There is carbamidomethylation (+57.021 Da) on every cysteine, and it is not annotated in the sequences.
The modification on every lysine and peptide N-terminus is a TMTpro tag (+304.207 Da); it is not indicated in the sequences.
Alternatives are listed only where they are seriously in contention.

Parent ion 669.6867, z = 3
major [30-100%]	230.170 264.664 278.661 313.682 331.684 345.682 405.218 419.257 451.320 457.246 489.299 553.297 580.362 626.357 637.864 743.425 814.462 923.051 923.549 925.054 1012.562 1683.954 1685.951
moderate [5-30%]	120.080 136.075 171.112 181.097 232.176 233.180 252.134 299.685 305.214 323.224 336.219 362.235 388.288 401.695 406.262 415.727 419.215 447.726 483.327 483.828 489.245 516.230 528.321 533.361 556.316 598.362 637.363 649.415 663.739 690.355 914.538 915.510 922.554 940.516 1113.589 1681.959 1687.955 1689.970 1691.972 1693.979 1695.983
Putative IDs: {"TM[Oxidation]HFGTPTAYEK": "99%"}
Molecular formula: C78[13C]14H141N17[15N]4O26S
Theoretical neutral mass: 2006.0428 Da
Mass error: -2.3 ppm
Bonds covered: 11 of 11
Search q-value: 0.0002
Protein: Xaa-Pro aminopeptidase 1 (XPNPEP1, Q9NQW7)
Species: Homo sapiens
Precursor neutral mass: 2006.038 Da
Order not fixed by the main ion series: none
Peak annotations: 120.080 imm F, 136.075 imm Y, 305.214 tag ion, 345.682 b(3)(2+), 406.262 b(1), 419.215 b(4)(2+), 447.726 b(5)(2+), 451.320 y(1), 489.245 b(6)-H2O(2+), 489.299 b(2)-CH4SO, 553.297 b(2), 580.362 y(2), 626.357 b(3)-CH4SO, 690.355 b(3), 743.425 y(3), 814.462 y(4), 915.510 y(5), 1012.562 y(6)

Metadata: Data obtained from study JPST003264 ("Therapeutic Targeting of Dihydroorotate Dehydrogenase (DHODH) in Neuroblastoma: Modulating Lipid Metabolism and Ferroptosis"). Sample species: Homo sapiens. Sample details: strain: SK-N-BE(2)C; material: cells; medium: DMEM with 10% fetal bovine serum; mixed conditions: Regorafenib vs DMSO vehicle, DHODH shRNA knockdown vs LacZ control; fraction: fraction 7. The peptides come from proteins digested with trypsin. The spectra come from Orbitrap Fusion Lumos, and fragmentation was by HCD.